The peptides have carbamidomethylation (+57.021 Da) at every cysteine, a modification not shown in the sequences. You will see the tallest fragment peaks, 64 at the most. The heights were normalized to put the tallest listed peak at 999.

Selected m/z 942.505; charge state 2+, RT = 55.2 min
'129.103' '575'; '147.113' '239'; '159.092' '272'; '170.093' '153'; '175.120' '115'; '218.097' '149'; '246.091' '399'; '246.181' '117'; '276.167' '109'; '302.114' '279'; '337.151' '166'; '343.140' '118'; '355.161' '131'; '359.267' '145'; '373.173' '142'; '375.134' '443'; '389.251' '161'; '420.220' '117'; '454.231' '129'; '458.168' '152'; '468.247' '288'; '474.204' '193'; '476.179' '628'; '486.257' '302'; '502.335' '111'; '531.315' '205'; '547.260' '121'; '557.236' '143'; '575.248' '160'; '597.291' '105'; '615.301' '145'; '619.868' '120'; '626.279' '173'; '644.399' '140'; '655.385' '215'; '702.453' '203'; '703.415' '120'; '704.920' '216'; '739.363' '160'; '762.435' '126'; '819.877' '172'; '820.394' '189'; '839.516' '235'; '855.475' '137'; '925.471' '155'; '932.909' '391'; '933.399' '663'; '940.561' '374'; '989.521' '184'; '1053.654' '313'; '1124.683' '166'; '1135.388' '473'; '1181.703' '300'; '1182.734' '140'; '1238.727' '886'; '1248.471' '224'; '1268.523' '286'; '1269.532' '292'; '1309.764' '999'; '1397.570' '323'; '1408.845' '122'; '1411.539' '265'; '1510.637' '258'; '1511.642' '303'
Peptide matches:
- SSWDVAGGALTHSLLLTR (prob. 99%)
Mods: none; Elemental formula: C83H134N24O26; Calculated monoisotopic mass: 1882.9901 Da; Cleavages seen: 15 of 17; Protein's organism: Homo sapiens; Residues whose order the peaks leave open: S13-L14
Ions assigned: 159.092 imm(W); 175.120 y1; 276.167 y2; 302.114 int. WD; 343.140 b3-18; 389.251 y3; 458.168 b4-18; 476.179 b4; 502.335 y4; 557.236 b5-18; 575.248 b5; 619.868 y12(2+); 655.385 y13(2+); 702.453 y6; 704.920 y14(2+); 762.435 y15(2+); 839.516 y7; 855.475 y16(2+); 940.561 y8; 1053.654 y9; 1124.683 y10; 1181.703 y11; 1238.727 y12; 1309.764 y13; 1408.845 y14

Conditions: The biological source of the sample is Homo sapiens. Fragmented by HCD.